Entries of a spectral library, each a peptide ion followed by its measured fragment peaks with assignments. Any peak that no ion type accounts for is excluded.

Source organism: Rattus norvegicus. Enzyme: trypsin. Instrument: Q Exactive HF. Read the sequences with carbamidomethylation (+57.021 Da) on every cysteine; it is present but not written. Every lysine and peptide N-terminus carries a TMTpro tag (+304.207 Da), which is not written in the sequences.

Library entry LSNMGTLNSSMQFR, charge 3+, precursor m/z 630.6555
112.087 | 1 immonium R-NH3 / 120.081 | 6 immonium F / 141.066 | 2 internal GT-H2O / 158.092 | 6 y(1)-NH3 / 159.076 | 4 internal GT / 175.119 | 16 y(1) /
184.072 | 2 internal SN-H2O / 187.144 | 7 internal TL-CO / 202.082 | 6 internal SN / 215.139 | 2 internal TL / 228.134 | 3 internal LN / 260.106 | 3 internal MQ /
305.161 | 5 y(2)-NH3 / 305.214 | 7 tag ion / 322.187 | 8 y(2) / 347.138 | 1 internal SMQ / 390.304 | 5 a(1) / 418.298 | 19 b(1) /
433.219 | 4 y(3)-NH3 / 450.246 | 8 y(3) / 487.320 | 6 b(2)-H2O / 505.330 | 15 b(2) / 564.261 | 2 y(4)-NH3 / 581.286 | 14 y(4) /
591.379 | 8 a(3) / 601.363 | 8 b(3)-H2O / 619.373 | 100 b(3) / 668.318 | 27 y(5) / 722.419 | 8 a(4) / 737.339 | 3 y(6)-H2O /
738.323 | 2 y(6)-NH3 / 750.414 | 21 b(4) / 755.350 | 49 y(6) / 790.408 | 6 b(5)-NH3 / 807.435 | 34 b(5) / 851.383 | 8 y(7)-H2O /
852.367 | 25 y(7)-NH3 / 869.393 | 92 y(7) / 880.486 | 7 a(6) / 890.471 | 27 b(6)-H2O / 891.456 | 2 b(6)-NH3 / 908.483 | 25 b(6) /
964.466 | 2 y(8)-H2O / 965.451 | 8 y(8)-NH3 / 982.477 | 23 y(8) / 1003.558 | 2 b(7)-H2O / 1021.568 | 2 b(7) / 1066.499 | 3 y(9)-NH3 /
1083.525 | 9 y(9) / 1122.537 | 5 y(10)-H2O / 1123.523 | 5 y(10)-NH3 / 1140.547 | 12 y(10)
ID confidence: secure

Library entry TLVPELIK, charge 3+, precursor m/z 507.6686
199.108 | 21 internal PE-CO / 227.103 | 43 internal PE / 305.215 | 5 tag ion / 340.187 | 15 internal PEL / 378.267 | 1 a(1) / 406.262 | 24 b(1) /
451.320 | 81 y(1) / 453.271 | 1 internal PELI / 491.352 | 8 a(2) / 501.336 | 7 b(2)-H2O / 519.346 | 67 b(2) / 564.404 | 52 y(2) /
590.420 | 15 a(3) / 618.415 | 100 b(3) / 677.489 | 27 y(3) / 715.467 | 1 b(4) / 788.520 | 4 y(4)-H2O / 806.531 | 11 y(4) /
816.515 | 5 a(5) / 844.510 | 40 b(5) / 885.573 | 2 y(5)-H2O / 903.584 | 10 y(5) / 929.599 | 1 a(6) / 957.595 | 5 b(6)
ID confidence: secure

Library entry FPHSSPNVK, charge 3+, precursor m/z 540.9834
110.071 | 52 immonium H / 120.081 | 4 immonium F / 157.097 | 4 internal SP-CO / 167.081 | 3 internal SP-H2O / 184.108 | 3 internal PN-CO / 185.092 | 3 internal SP /
207.124 | 5 internal PH-CO / 212.103 | 15 internal PN / 235.119 | 11 internal PH / 305.215 | 16 tag ion / 311.171 | 4 internal PNV / 322.151 | 2 internal PHS /
372.733 | 3 y(4)-NH3 2+ / 409.183 | 2 internal PHSS / 424.288 | 10 a(1) / 451.320 | 56 y(1) / 452.283 | 100 b(1) / 549.336 | 25 b(2) /
550.389 | 24 y(2) / 647.405 | 6 y(3)-NH3 / 658.400 | 26 a(3) / 664.432 | 24 y(3) / 686.395 | 43 b(3) / 745.431 | 10 a(4) /
755.416 | 30 b(4)-H2O / 761.484 | 56 y(4) / 773.427 | 24 b(4) / 832.464 | 7 a(5) / 842.448 | 23 b(5)-H2O / 848.516 | 12 y(5) /
860.459 | 13 b(5) / 935.548 | 11 y(6) / 1053.536 | 2 b(7)-H2O / 1071.546 | 5 b(7) / 1072.608 | 2 y(7) / 1169.661 | 6 y(8)
ID confidence: secure

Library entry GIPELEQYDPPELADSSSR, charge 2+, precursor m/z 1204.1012
175.119 | 1 y(1) / 227.103 | 1 internal PE / 305.214 | 1 tag ion / 362.236 | 10 b(1) / 436.215 | 9 y(4) / 447.325 | 9 a(2) /
475.320 | 19 b(2) / 622.279 | 1 y(6) / 623.306 | 1 internal PPELAD / 701.415 | 5 b(4) / 735.364 | 3 y(7) / 814.500 | 3 b(5) /
864.405 | 1 y(8) / 943.542 | 4 b(6) / 961.458 | 2 y(9) / 1040.501 | 3 y(10)-H2O / 1041.490 | 5 y(10)-NH3 / 1058.512 | 100 y(10) /
1071.601 | 3 b(7) / 1173.531 | 1 y(11) / 1234.665 | 2 b(8) / 1331.674 | 1 b(9)-H2O / 1336.600 | 1 y(12) / 1349.692 | 21 b(9) /
1464.661 | 2 y(13) / 1706.784 | 1 y(15) / 1932.884 | 6 y(17) / 2407.188 | 18 precursor
ID confidence: secure

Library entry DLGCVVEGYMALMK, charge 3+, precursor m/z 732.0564
136.076 | 41 immonium Y / 169.061 | 1 internal EG-H2O / 171.149 | 1 internal VV-CO / 175.090 | 2 internal MA-CO / 187.071 | 2 internal EG / 193.097 | 3 internal GY-CO /
199.144 | 1 internal VV / 201.123 | 1 internal VE-CO / 203.085 | 2 internal MA / 221.092 | 2 internal GY / 229.118 | 8 internal VE / 267.116 | 2 internal YM-CO /
286.140 | 10 internal VEG / 295.111 | 2 internal YM / 305.214 | 4 tag ion / 316.169 | 1 internal MAL / 328.187 | 1 internal VVE / 350.135 | 3 internal EGY /
352.132 | 2 internal GYM / 366.148 | 1 internal YMA / 420.241 | 5 b(1) / 423.170 | 1 internal GYMA / 451.320 | 44 y(1) / 533.326 | 4 b(2) /
582.360 | 56 y(2) / 590.347 | 10 b(3) / 695.444 | 30 y(3) / 722.383 | 5 a(4) / 750.377 | 57 b(4) / 766.481 | 26 y(4) /
821.451 | 9 a(5) / 849.445 | 100 b(5) / 897.521 | 11 y(5) / 920.519 | 2 a(6) / 930.502 | 1 b(6)-H2O / 948.514 | 59 b(6) /
1049.560 | 1 a(7) / 1060.587 | 2 y(6) / 1077.557 | 28 b(7) / 1116.568 | 2 b(8)-H2O / 1117.608 | 4 y(7) / 1134.578 | 64 b(8) /
1246.651 | 2 y(8) / 1269.646 | 4 a(9) / 1297.642 | 11 b(9) / 1428.680 | 2 b(10) / 1499.720 | 1 b(11)
ID confidence: secure

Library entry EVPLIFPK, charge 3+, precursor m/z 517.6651
120.081 | 100 immonium F / 274.690 | 32 y(2) 2+ / 305.215 | 12 tag ion / 406.262 | 7 a(1) / 434.257 | 55 b(1) / 451.320 | 84 y(1) /
505.331 | 5 a(2) / 533.326 | 58 b(2) / 548.373 | 55 y(2) / 630.378 | 5 b(3) / 695.442 | 3 y(3) / 715.468 | 8 a(4) /
743.463 | 31 b(4) / 856.546 | 4 b(5)
ID confidence: secure